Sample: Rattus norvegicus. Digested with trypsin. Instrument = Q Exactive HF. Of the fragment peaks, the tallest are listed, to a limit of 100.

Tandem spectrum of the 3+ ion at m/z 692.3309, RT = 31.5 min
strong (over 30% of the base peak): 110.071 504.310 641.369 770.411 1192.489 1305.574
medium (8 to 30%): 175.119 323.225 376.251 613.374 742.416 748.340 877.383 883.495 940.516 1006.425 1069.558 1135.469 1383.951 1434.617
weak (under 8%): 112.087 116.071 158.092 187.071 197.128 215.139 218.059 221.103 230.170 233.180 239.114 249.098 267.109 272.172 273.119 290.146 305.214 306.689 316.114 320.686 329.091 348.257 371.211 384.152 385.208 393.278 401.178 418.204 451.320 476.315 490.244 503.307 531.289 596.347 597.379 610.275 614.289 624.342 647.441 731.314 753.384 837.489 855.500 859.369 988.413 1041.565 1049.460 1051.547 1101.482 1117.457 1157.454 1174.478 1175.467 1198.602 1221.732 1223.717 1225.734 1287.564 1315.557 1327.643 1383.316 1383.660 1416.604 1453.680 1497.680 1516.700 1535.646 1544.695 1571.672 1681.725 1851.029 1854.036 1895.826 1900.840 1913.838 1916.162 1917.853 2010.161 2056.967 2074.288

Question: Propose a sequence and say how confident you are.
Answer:
- (tmtpro)-AQHEIGEEEGC(cam)LQDR	firm, 99%

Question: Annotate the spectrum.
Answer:
  175.119 y1
  290.146 y2
  418.204 y3
  531.289 y4
  748.340 y6
  877.383 y7
  1006.425 y8
  1135.469 y9
  1192.489 y10
  1305.574 y11
  1434.617 y12
  1571.672 y13
  376.251 b1
  504.310 b2
  641.369 b3
  770.411 b4
  883.495 b5
  940.516 b6
  1069.558 b7
  1198.602 b8
  1327.643 b9
  1544.695 b11
  158.092 y1-NH3
  273.119 y2-NH3
  401.178 y3-NH3
  731.314 y6-NH3
  859.369 y7-H2O
  988.413 y8-H2O
  1117.457 y9-H2O
  1174.478 y10-H2O
  1175.467 y10-NH3
  1287.564 y11-H2O
  1416.604 y12-H2O
  1681.725 y14-H2O
  624.342 b3-NH3
  753.384 b4-NH3
  1051.547 b7-H2O
  348.257 a1
  476.315 a2
  613.374 a3
  742.416 a4
  855.500 a5
  1041.565 a7
  1516.700 a11
  187.071 internal GE
  218.059 internal GC(cam)
  239.114 internal HE-CO
  249.098 internal HE-H2O
  267.109 internal HE
  316.114 internal GEE
  110.071 Imm-H
  112.087 Imm-R-NH3
  305.214 intact tag

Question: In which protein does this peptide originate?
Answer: Ankyrin repeat and LEM domain-containing protein 2 (Ankle2, Q7TP65), residues 620 to 634 (not unique: other genes encoding it, 1).

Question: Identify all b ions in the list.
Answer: b1, b2, b3, b4, b5, b6, b7, b8, b9 and b11.

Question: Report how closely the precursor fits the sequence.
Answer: Using the theoretical m/z of 692.3310, one obtains an error of -0.1 ppm.